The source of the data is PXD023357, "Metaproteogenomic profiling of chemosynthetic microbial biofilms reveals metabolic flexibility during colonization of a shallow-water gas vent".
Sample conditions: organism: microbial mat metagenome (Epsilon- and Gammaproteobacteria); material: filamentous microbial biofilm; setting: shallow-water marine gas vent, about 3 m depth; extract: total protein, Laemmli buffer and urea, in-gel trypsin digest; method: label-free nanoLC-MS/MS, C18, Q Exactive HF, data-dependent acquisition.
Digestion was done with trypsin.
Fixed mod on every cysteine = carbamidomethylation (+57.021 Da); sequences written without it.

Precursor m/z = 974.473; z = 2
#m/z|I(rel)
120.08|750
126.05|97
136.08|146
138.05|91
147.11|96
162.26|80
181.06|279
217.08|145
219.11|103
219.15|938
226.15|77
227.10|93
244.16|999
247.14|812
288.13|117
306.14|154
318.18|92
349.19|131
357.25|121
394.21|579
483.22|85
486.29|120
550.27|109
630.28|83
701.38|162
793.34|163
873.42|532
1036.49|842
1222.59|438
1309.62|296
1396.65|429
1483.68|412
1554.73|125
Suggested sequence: FVFASSSSVYGDSQELPK
Certainty: 0.99
Mods: none | Chemical formula: C88H130N20O30 | Explained intensity: 86% | Bonds covered: 13 of 17 | Neutral mass: 1946.931 Da | Stretches of unproven order: F1-V2, S8-V9, G11-D12, S13-Q14
Peak annotations: 120.08 = immonium F, 136.08 = immonium Y, 147.11 = y1, 219.11 = internal FA, 219.15 = a2, 226.15 = y2-H2O, 244.16 = y2, 247.14 = b2, 288.13 = internal FAS-H2O, 306.14 = internal FAS, 318.18 = internal VFA, 357.25 = y3, 394.21 = b3, 486.29 = y4, 701.38 = y6, 873.42 = y8, 1036.49 = y9, 1222.59 = y11, 1309.62 = y12, 1396.65 = y13, 1483.68 = y14, 1554.73 = y15